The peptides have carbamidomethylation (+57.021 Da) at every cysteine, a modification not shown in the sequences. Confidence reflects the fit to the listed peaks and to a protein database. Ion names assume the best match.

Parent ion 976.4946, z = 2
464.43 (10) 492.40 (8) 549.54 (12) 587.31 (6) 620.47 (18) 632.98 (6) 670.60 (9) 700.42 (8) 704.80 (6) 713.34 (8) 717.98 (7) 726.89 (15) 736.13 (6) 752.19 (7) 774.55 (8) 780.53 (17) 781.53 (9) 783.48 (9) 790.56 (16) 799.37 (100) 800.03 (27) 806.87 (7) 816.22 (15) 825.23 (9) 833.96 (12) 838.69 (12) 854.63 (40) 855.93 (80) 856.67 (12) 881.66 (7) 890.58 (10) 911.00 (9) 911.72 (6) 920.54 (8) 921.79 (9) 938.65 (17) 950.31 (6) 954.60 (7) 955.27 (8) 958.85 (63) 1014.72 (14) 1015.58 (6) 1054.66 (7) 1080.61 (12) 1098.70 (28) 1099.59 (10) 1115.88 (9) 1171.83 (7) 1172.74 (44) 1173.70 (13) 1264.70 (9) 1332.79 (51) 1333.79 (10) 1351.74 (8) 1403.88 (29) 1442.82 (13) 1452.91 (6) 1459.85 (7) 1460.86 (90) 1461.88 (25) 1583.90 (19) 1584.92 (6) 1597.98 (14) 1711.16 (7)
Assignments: y6 670.60, y8 +PS 854.63, y9 +C 1014.72, y10 +T 1115.88, y11 +G 1172.74, y12 +C 1332.79, y13 +A 1403.88, y14 +G 1460.86, y15 +H 1597.98, y15++ 799.37, y16++ +L 855.93, b4 492.40, b5 +G 549.54, b6 +A 620.47, b7 +C 780.53, b9 +GT 938.65, b14++ 736.13, b15 +I 1583.90, y15-H2O++ 790.56, b9-H2O 920.54, b10-H2O 1080.61, b12-H2O 1264.70, b13-H2O 1351.74, b14-H2O 1452.91, a4 464.43, b10 or y10-NH3 1098.70, y14-H2O or a14 1442.82, b7 isotope 781.53, y9 isotope 1015.58, y11 isotope 1173.70, y12 isotope 1333.79, y14 isotope 1461.88, b15 isotope 1584.92
Peptide call: LQLHGACGTCPSSTITLK[+8.0142], 99%
Mods: a heavy SILAC label on K18
Formula: C75[13C]6H138N22[15N]2O27S2
Error: -0.0 ppm
Share of listed intensity explained: 69%
Neutral mass: 1950.975 Da

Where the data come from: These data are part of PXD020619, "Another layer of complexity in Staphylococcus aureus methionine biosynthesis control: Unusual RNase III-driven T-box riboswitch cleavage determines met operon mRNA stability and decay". Biological source: Staphylococcus aureus subsp. aureus str. Newman. Protease used: trypsin. Ions fragmented via CID. Fragment masses are of low resolution, good to about 0.5 m/z.